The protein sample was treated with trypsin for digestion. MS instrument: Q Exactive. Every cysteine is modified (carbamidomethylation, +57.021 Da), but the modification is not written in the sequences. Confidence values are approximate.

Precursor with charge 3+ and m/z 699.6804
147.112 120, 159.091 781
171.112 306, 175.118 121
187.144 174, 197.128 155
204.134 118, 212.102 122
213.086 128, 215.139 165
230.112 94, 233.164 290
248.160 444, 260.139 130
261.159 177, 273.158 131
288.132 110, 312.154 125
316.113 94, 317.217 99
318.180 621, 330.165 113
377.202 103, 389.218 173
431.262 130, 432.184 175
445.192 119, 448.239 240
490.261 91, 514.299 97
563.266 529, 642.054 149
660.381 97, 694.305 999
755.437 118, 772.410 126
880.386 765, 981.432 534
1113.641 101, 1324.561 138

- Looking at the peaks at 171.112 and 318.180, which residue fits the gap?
  Peak-to-peak difference 147.068; matches phenylalanine (F), residue mass 147.068.

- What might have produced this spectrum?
  AVFIQTLDDLTWMDAETK
Assignment confidence: firm, 99%

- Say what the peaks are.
    694.31 y_6
  159.09 W immonium
  880.39 y_7
  318.18 b_3
  981.43 y_8
  563.27 y_5
  248.16 y_2
  171.11 b_2
  233.16 int FI-CO
  448.24 y_4
  261.16 int FI
  432.18 y_7-NH3++
  187.14 int TL-CO
  389.22 int FIQ
  215.14 int TL
  197.13 int TL-H2O
  1324.56 y_11
  431.26 b_4
  260.14 int TW-CO
  312.15 int TLD-H2O
  212.10 int QT-H2O
  147.11 y_1
  445.19 int TLDD
  755.44 b_7-H2O
  330.17 int TLD
  288.13 int TW
  377.20 y_3
  316.11 int DAE
  230.11 int QT
  490.26 int FIQT

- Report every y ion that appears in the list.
  y1, y2, y3, y4, y5, y6, y7, y8 and y11.

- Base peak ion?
  Peak at m/z 694.305, assigned y_6: the last 6 residues (MDAETK), charge 1+.

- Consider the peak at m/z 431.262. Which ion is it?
  The ion b_4 gives the peak at m/z 431.262; it corresponds to the first 4 residues (AVFI), charge 1+.